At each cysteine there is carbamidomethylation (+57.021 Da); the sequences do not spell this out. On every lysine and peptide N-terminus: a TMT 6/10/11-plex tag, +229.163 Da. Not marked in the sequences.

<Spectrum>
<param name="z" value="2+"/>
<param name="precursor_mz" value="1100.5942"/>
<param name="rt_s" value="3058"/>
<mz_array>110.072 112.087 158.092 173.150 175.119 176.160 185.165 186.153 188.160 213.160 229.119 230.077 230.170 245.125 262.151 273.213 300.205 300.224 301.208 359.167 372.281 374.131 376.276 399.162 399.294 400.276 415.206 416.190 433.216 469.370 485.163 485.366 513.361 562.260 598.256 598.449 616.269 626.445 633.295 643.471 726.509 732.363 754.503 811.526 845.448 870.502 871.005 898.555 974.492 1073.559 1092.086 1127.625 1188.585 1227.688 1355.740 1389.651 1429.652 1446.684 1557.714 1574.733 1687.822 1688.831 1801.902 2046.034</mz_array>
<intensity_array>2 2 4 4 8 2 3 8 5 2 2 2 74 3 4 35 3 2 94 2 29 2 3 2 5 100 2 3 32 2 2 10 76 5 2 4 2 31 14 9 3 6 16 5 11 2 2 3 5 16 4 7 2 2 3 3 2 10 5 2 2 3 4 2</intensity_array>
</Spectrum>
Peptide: AVLLQGSNDVELVAEGNSR, 99%
Modifications: only the fixed ones | Calculated mass: 2199.1698 Da | Precursor mass error: +1.8 ppm | Matched intensity: 91% | Backbone bonds with an ion: 17 of 18 | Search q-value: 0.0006 | Protein's organism: Mus musculus | Neutral mass: 2199.174 Da
Fragment annotation: 112.09 -> imm. R-17; 158.09 -> y1-17; 175.12 -> y1; 185.17 -> int VL-28; 213.16 -> int VL; 229.12 -> int VE; 230.08 -> int ND; 230.17 -> intact tag; 245.13 -> y2-17; 262.15 -> y2; 273.21 -> a1; 301.21 -> b1; 359.17 -> y3-17; 372.28 -> a2; 374.13 -> int GSND; 400.28 -> b2; 415.21 -> y4-18; 416.19 -> y4-17; 433.22 -> y4; 485.37 -> a3; 513.36 -> b3; 562.26 -> y5; 598.45 -> a4; 616.27 -> y6-17; 626.45 -> b4; 633.30 -> y6; 726.51 -> a5; 732.36 -> y7; 754.50 -> b5; 811.53 -> b6; 845.45 -> y8; 898.56 -> b7; 974.49 -> y9; 1073.56 -> y10; 1092.09 -> parent-17^2; 1127.63 -> b9; 1188.59 -> y11; 1355.74 -> b11; 1389.65 -> y13; 1429.65 -> y14-17; 1446.68 -> y14; 1557.71 -> y15-17; 1574.73 -> y15; 1687.82 -> y16; 1688.83 -> y16 13C

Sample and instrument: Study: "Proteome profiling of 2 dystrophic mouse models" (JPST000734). Sample organism: Mus musculus. Proteins were proteolysed with trypsin. Which instrument and fragmentation? Q Exactive and HCD.